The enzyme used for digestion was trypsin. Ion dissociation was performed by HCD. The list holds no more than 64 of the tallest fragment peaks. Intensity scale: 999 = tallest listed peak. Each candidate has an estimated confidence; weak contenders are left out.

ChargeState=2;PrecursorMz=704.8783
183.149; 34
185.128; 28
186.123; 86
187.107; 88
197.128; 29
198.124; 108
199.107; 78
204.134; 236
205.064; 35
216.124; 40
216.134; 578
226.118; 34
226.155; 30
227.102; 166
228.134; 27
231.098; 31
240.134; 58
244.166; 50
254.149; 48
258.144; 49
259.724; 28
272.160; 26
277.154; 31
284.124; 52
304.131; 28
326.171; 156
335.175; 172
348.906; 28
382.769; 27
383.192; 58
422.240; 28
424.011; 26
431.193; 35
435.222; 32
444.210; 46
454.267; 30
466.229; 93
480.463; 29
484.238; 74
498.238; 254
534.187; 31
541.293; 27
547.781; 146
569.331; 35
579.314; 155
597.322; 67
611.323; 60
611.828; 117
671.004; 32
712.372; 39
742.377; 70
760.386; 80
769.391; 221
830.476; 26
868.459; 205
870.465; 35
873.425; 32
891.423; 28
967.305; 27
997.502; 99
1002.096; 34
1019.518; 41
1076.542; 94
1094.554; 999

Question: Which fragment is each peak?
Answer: 204.134: y2, 335.175: y3, 498.238: y4, 611.323: y5, 712.372: y6, 769.391: y7, 868.459: y8, 997.502: y9, 1094.554: y10, 547.781: y10(2+), 611.828: y11(2+), 187.107: b2, 541.293: b5, 186.123: y2-18, 1076.542: y10-18, 198.124: SK-18 internal, 199.107: PE-28 internal, 216.134: SK internal, 226.155: KP internal, 227.102: PE internal, 240.134: VGT-18 internal, 254.149: GTI-18 internal, 258.144: VGT internal, 272.160: GTI internal, 277.154: IY internal, 326.171: PEV internal, 383.192: PEVG internal, 435.222: GTIY internal, 454.267: KPEV internal, 484.238: PEVGT internal, 597.322: PEVGTI internal

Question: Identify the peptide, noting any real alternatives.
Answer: VSKPEVGTIYMGK
Confidence in the match: very strong
Runners-up: n/a

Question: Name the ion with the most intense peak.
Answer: Assignment for m/z 1094.554: y10, i.e. the last 10 residues (PEVGTIYMGK), charge 1+.